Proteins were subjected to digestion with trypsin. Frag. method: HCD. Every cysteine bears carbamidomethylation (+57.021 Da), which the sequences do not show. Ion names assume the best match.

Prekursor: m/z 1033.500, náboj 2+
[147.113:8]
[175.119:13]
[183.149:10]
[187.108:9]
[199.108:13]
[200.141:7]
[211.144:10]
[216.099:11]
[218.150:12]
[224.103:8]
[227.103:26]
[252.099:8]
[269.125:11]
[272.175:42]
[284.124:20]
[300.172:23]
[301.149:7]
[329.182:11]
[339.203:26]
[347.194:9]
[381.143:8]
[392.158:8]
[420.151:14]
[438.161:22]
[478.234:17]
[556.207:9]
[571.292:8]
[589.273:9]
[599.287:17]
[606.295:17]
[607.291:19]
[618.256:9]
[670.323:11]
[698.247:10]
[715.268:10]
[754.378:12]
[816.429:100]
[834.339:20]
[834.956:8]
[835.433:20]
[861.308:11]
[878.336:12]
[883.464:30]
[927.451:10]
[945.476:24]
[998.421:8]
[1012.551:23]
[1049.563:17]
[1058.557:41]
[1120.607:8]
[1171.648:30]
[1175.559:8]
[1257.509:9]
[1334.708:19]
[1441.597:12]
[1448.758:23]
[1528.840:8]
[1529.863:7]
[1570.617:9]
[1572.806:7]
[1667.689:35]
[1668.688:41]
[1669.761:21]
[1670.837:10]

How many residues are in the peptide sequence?
Number of residues: 18.

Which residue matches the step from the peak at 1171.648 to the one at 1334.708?
The residue mass of tyrosine (Y) is 163.063, which matches the gap of 163.060.

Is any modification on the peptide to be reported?
Modifications to report: none.

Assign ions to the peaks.
y1	147.113
y2	218.150
y3	347.194
y4	478.234
y5	606.295
y7	816.429
y8	945.476
y9	1058.557
y10	1171.648
y11	1334.708
y12	1448.758
b3	269.125
b6	618.256
y2-H2O	200.141
y3-H2O	329.182
y5-NH3	589.273
y8-H2O	927.451
b3-NH3	252.099
b4-NH3	381.143
b5-NH3	438.161
b7-NH3	715.268
b8-NH3	878.336
internal GPE	284.124
internal PIQ	339.203
internal PIQME	599.287
internal PIQMEA	670.323

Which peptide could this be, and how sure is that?
NGPEGYNYILEPIQMEAK
How sure: 99%

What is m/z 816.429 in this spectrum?
At m/z 816.429 the ion is y7, which denotes the last 7 residues (PIQMEAK), charge 1+.

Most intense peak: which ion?
Identity of m/z 816.429: y7 - the last 7 residues (PIQMEAK), charge 1+.

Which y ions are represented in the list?
y1, y2, y3, y4, y5, y7, y8, y9, y10, y11 and y12.